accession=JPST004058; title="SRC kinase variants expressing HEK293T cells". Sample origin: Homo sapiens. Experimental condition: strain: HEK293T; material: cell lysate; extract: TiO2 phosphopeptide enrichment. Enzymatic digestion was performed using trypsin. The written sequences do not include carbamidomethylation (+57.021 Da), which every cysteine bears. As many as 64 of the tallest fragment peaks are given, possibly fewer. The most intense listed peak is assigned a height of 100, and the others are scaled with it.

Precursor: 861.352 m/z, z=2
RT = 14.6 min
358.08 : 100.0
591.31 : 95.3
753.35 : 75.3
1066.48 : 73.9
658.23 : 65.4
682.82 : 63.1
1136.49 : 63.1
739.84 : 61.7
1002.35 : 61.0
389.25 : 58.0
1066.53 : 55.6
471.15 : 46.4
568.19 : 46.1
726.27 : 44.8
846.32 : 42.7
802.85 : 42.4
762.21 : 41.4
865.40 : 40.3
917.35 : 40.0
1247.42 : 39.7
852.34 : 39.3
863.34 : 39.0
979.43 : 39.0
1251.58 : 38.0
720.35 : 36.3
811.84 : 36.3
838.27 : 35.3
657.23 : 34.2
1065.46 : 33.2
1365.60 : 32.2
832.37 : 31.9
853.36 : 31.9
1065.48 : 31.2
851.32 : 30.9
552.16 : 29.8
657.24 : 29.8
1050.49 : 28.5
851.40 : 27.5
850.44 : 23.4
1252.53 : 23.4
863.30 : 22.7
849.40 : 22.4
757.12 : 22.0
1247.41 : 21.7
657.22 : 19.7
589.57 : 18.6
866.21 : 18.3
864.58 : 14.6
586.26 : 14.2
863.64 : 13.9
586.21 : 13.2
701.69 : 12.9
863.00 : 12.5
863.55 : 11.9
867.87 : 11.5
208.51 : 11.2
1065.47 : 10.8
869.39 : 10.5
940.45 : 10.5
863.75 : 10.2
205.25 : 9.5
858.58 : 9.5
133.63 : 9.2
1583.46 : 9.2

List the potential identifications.
Y[Phospho]NLDASEEEDSNKK, probability 0.98

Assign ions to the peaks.
b_2 358.08, y_3 389.25, y_5 591.31, b_5 657.22, y_12^2 682.82, y_6 720.35, y_13^2 739.84, y_7-17 832.37, y_7 849.40, parent-18^2 852.34, b_8 1002.35, y_9 1065.47, y_10 1136.49

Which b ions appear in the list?
b2, b5 and b8.

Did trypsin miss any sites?
1 missed, following K13.